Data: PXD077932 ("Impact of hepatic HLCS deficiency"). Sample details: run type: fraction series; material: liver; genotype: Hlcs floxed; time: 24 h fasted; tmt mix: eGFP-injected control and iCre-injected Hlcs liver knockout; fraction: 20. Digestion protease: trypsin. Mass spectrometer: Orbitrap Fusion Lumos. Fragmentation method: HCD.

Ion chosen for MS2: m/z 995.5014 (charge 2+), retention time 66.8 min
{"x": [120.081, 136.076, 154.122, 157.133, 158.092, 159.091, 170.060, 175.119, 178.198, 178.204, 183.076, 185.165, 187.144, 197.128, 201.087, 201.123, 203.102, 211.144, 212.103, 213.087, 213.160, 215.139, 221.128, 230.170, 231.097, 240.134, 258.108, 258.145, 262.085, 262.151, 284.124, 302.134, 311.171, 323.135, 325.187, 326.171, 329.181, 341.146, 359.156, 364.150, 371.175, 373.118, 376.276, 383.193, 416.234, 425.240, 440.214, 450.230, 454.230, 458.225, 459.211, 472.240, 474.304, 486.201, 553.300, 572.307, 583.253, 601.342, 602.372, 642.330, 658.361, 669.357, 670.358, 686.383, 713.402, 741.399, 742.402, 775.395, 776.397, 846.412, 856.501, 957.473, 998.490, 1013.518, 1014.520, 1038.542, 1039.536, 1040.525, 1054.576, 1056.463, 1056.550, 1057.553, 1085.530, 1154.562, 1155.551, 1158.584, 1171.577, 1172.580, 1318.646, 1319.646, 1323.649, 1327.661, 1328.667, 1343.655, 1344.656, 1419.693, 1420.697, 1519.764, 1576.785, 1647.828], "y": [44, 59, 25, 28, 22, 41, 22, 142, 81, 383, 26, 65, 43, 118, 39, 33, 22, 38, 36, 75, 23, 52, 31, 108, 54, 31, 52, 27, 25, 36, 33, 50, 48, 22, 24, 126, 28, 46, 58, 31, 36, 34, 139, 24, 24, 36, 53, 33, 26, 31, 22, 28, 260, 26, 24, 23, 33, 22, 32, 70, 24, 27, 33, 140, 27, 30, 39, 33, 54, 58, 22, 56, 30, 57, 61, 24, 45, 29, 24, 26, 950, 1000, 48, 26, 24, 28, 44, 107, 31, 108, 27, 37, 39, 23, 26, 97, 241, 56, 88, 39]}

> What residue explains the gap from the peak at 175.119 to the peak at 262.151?
Peak-to-peak difference 87.032; matches serine (S), residue mass 87.032.

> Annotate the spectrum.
{"F immonium": 120.081, "y1-NH3": 158.092, "y1": 175.119, "a2": 187.144, "b2-H2O": 197.128, "b2": 215.139, "internal-GVT-H2O": 240.134, "internal-EAG": 258.108, "internal-GVT": 258.145, "y2": 262.151, "internal-TEA-H2O": 284.124, "internal-TEA": 302.134, "b3-H2O": 326.171, "internal-AGVT": 329.181, "internal-TEAG": 359.156, "internal-TFD": 364.150, "internal-PLC(cam)": 371.175, "internal-C(cam)PD": 373.118, "internal-PDLV": 425.240, "b5-H2O": 454.230, "b5": 472.240, "y4": 474.304, "internal-DPLC(cam)": 486.201, "b6-H2O": 553.300, "y5-NH3": 572.307, "internal-PLC(cam)PD": 583.253, "y6-NH3": 669.357, "y6": 686.383, "y7": 846.412, "y9-H2O": 1038.542, "y9": 1056.550, "y9 isotope": 1057.553, "y10": 1171.577, "y11": 1318.646, "y12": 1419.693}

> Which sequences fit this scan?
ITEAGVTFDPLC(cam)PDLVSR (very strong)